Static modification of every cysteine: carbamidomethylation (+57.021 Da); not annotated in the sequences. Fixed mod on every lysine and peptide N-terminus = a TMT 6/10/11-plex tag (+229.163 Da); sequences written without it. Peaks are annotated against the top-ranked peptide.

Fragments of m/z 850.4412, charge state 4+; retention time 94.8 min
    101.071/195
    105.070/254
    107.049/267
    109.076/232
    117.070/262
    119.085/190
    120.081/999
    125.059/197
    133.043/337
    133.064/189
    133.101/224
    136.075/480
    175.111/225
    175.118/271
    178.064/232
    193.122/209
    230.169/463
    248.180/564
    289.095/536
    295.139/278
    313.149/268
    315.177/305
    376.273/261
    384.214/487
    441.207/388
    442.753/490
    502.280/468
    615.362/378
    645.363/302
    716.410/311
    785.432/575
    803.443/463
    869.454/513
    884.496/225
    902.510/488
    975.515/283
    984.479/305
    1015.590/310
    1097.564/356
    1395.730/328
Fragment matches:
175.12,y1
645.36,y6
869.45,y8
984.48,y9
1097.56,y10
1395.73,y13
502.28,b3
615.36,b4
716.41,b5
803.44,b6
902.51,b7
1015.59,b8
785.43,b6-H2O
884.50,b7-H2O
289.10,CQ internal
295.14,PSQ-H2O internal
313.15,PSQ internal
441.21,PSQQ internal
101.07,immonium Q
120.08,immonium F
133.04,immonium C(cam)
230.17,cleaved tag
Suggested sequence: ASNITSVLCQFPSQQIANILDSHAATLNR
P(correct): 90%
PTMs: only the fixed ones
Formula: C143[13C]4H241N42[15N]O47S
Mass error: -7.6 ppm
Share of listed intensity explained: 62%
Observed mass: 3397.736 Da
Termini: one end was not made by the enzyme
Order not shown by the fragments: A1-N3, C9-I16, A17-I19, S22-H23, A24-N28

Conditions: Derived from Mus musculus. Digestion protease: trypsin. Instrument and fragmentation method: Q Exactive Plus, HCD.